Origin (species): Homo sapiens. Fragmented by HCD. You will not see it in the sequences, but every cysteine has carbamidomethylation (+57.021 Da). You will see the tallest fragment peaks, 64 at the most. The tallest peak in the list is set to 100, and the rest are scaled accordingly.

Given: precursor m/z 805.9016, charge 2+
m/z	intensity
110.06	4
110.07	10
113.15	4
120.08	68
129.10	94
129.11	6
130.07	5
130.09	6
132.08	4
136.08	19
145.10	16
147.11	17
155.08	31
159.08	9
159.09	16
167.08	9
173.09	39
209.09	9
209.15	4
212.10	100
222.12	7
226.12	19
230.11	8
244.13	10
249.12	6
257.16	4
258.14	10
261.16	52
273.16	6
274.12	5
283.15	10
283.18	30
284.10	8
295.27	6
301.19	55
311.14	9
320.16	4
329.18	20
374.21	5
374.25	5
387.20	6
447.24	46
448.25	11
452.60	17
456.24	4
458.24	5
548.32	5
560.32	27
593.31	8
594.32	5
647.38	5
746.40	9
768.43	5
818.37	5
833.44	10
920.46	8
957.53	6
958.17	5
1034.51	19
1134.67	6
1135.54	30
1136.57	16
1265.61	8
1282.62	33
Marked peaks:
- y1, 147.11
- y2, 261.16
- y3, 447.24
- y4, 560.32
- y5, 746.40
- y6, 833.44
- y7, 920.46
- y8, 1034.51
- y10, 1282.62
- b2, 173.09
- b3, 230.11
- b4, 329.18
- y1-H2O, 129.10
- y1-NH3, 130.09
- y2-NH3, 244.13
- b2-H2O, 155.08
- b3-H2O, 212.10
- b5-H2O, 458.24
- a2, 145.10
- a4, 301.19
- int TG, 159.08
- int FT, 249.12
- int TGV, 258.14
- int SW, 274.12
- int SWL, 387.20
- imm(F), 120.08
- imm(W), 159.09
Leading candidate: ATGVFTNSSWLWNK 99%
Error: -0.2 ppm
Share of listed intensity explained: 69%
Cleavages seen: 11 of 13
From protein: Cytosol aminopeptidase (LAP3, P28838)
Residues: 404-417
Protein's organism: Homo sapiens